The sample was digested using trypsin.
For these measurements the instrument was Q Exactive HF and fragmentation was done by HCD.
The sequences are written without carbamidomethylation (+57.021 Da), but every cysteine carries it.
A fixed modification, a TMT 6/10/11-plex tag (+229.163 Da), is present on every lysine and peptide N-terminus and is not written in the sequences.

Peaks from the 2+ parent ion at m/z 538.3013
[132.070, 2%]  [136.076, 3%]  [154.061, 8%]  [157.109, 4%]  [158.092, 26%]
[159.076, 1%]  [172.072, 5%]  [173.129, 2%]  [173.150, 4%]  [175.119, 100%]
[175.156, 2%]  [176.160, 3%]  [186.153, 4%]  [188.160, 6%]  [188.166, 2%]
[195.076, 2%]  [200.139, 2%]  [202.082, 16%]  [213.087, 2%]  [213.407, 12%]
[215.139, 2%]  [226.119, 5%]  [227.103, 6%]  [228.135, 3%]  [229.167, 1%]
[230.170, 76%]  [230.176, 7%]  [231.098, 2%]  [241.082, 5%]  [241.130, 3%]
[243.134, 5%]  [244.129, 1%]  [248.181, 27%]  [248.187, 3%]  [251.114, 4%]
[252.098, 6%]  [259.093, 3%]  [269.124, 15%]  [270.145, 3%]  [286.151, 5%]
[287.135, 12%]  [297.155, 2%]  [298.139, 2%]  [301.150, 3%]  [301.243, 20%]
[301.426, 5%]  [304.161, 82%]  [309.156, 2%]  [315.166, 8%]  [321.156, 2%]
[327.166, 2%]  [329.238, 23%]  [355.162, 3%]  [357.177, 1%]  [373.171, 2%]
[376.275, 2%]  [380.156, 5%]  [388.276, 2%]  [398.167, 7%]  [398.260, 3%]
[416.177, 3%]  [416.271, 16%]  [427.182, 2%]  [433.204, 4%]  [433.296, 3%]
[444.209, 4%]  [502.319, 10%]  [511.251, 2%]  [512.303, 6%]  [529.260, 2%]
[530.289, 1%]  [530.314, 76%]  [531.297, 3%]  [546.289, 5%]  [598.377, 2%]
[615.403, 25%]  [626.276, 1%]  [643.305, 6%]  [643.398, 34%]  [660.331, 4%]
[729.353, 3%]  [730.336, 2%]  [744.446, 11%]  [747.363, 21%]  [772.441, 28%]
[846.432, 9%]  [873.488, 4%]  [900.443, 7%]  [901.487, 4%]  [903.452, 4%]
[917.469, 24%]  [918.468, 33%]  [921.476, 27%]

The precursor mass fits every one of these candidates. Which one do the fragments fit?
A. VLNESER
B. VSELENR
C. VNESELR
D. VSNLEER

D
Matching b and y ions: 6 for A, 7 for B, 4 for C and 12 for D.

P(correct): 99%
Annotated peaks: 157.109 = y1-18, 158.092 = y1-17, 175.119 = y1, 200.139 = internal-NL-28, 202.082 = internal-SN, 215.139 = internal-LE-28, 228.135 = internal-NL, 230.170 = tag ion, 231.098 = internal-EE-28, 241.082 = internal-EE-18, 243.134 = internal-LE, 259.093 = internal-EE, 286.151 = y2-18, 287.135 = y2-17, 297.155 = internal-SNL-18, 301.243 = a1, 304.161 = y2, 315.166 = internal-SNL, 329.238 = b1, 357.177 = internal-NLE, 388.276 = a2, 398.260 = b2-18, 416.177 = y3-17, 416.271 = b2, 433.204 = y3, 444.209 = internal-SNLE, 502.319 = a3, 512.303 = b3-18, 529.260 = y4-17, 530.314 = b3, 546.289 = y4, 615.403 = a4, 643.305 = y5-17, 643.398 = b4, 660.331 = y5, 729.353 = y6-18, 730.336 = y6-17, 744.446 = a5, 747.363 = y6, 772.441 = b5, 873.488 = a6, 901.487 = b6